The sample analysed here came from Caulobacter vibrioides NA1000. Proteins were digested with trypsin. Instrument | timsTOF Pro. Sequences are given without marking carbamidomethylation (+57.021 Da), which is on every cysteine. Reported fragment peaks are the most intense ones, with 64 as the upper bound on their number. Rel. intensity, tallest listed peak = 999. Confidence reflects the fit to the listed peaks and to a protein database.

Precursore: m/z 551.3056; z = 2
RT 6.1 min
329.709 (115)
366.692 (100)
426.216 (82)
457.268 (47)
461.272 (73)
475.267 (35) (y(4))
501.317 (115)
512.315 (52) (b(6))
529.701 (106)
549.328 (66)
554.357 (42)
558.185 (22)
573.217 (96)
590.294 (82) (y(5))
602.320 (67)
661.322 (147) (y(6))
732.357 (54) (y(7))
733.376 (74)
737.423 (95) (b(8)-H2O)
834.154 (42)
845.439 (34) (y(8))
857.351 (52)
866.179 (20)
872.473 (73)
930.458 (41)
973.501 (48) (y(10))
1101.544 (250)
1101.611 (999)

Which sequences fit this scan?
KGAIAADKDGR, 99%

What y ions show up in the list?
y4, y5, y6, y7, y8 and y10.

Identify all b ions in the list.
b6.